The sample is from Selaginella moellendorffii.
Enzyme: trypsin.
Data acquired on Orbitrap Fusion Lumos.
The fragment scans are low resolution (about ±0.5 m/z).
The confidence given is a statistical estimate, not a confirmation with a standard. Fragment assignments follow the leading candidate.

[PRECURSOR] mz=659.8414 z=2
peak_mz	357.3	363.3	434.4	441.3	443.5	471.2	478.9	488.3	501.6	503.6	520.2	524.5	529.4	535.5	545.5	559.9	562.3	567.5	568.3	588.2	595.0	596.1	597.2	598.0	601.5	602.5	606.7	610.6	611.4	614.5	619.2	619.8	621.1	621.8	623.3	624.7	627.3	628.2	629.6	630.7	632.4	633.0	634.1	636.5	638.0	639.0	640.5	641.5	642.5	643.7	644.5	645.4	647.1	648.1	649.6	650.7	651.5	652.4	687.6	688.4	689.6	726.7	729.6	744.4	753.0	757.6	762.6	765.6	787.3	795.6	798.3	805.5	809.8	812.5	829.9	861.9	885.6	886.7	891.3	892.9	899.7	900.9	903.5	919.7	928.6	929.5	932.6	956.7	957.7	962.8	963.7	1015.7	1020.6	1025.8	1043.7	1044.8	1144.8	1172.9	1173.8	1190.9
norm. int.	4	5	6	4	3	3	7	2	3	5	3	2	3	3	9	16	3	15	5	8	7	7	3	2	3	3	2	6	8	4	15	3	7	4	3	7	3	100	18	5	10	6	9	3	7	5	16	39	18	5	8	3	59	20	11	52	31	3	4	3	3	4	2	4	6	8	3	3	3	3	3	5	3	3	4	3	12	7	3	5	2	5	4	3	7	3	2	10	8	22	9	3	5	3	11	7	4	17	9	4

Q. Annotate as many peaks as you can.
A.
| m/z | ion |
|---|---|
| 363.3 | y3 |
| 434.4 | y4 |
| 962.8 | y9 |
| 559.9 | y10++ |
| 357.3 | b3 |
| 757.6 | b7 |
| 885.6 | b8 |
| 956.7 | b9 |
| 1043.7 | b10 |
| 1172.9 | b11 |
| 644.5 | y6-NH3 |
| 640.5 | b6-H2O |
| 641.5 | b6-NH3 |
| 650.7 | precursor-H2O++ |
| 642.5 | b6-NH3 13C |
| 645.4 | y6-NH3 13C |
| 886.7 | b8 13C |
| 963.7 | y9 13C |
| 1044.8 | b10 13C |
| 1173.8 | b11 13C |

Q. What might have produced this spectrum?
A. AERPGFVQASEK 95%

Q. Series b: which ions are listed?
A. b3, b7, b8, b9, b10 and b11.

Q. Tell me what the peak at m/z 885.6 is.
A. That's b8 at m/z 885.6, in other words the first 8 residues (AERPGFVQ), charge 1+.

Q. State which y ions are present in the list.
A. y3, y4, y9 and y10.